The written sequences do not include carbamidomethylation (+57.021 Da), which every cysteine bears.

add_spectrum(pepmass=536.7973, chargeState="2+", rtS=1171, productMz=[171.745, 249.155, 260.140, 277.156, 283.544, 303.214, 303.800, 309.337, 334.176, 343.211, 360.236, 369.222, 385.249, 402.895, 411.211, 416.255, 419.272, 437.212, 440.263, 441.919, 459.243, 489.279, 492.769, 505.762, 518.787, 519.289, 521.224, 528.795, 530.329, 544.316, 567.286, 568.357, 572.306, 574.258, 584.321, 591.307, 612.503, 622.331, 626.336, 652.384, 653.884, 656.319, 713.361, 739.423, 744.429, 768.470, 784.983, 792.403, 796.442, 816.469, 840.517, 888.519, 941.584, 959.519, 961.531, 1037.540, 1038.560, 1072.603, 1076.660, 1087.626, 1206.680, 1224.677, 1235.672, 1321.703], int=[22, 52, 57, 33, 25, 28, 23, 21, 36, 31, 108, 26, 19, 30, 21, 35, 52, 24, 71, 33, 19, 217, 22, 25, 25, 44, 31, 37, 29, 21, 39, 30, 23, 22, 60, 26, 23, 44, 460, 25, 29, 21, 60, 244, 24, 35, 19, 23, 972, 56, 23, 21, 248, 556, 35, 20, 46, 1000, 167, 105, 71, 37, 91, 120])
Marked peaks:
ion	m/z
y(2) +KR	303.214
y(3) +G	360.236
y(4) +E	489.279
y(5) +H	626.336
y(6) +L	739.423
y(7) +G	796.442
y(8) +Y	959.519
b(2) +LY	277.156
b(3) +G	334.176
b(5) +LH	584.321
b(6) +E	713.361
y(3)-NH3	343.211
int. GLHE	437.212
Sequence: LYGLHEGKR, probability 0.99
Modified residues: none; Molecular formula: C48H77N15O13; Bonds covered: 7 of 8; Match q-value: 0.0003; Order not shown by the fragments: K8-R9

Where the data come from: Sampled organism(s): Homo sapiens. The enzyme used for digestion was trypsin. Mass spectrometer: maXis.